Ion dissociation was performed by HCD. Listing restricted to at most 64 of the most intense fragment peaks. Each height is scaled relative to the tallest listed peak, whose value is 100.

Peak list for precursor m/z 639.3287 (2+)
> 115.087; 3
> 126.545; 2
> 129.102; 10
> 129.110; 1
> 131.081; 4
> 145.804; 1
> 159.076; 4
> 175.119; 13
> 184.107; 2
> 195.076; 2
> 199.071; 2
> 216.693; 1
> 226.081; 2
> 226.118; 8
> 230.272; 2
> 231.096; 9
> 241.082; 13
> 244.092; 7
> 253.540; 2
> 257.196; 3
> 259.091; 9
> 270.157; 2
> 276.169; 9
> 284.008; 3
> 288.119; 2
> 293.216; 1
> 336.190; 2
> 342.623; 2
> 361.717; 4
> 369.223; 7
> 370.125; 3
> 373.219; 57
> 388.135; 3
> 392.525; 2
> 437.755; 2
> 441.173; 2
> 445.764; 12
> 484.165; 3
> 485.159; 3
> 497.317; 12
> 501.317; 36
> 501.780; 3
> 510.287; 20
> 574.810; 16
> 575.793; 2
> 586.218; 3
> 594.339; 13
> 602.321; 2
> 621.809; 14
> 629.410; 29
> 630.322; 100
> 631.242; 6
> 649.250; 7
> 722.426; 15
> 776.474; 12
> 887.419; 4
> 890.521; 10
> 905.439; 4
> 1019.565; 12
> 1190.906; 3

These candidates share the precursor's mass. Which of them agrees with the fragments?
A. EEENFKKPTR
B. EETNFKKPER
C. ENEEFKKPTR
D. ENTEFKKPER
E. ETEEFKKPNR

Answer A: EEENFKKPTR. Number of matched b and y ions: 15 for A, 5 for B, 10 for C, 3 for D and 3 for E.

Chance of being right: 99%
Peaks accounted for:
- 630.322: prec-H2O++
- 373.219: y3+
- 501.317: y4+
- 629.410: y5+
- 510.287: y8++
- 574.810: y9++
- 175.119: y1+
- 241.082: b2-H2O+
- 776.474: y6+
- 445.764: y7++
- 1019.565: y8+
- 890.521: y7+
- 231.096: a2+
- 276.169: y2+
- 259.091: b2+
- 649.250: b5+
- 244.092: int EN
- 631.242: b5-H2O+
- 887.419: b7-H2O+
- 905.439: b7+
- 484.165: b4-H2O+
- 485.159: b4-NH3+
- 257.196: int KK
- 370.125: b3-H2O+
- 501.780: y8-NH3++
- 388.135: b3+
- 226.081: int EN-H2O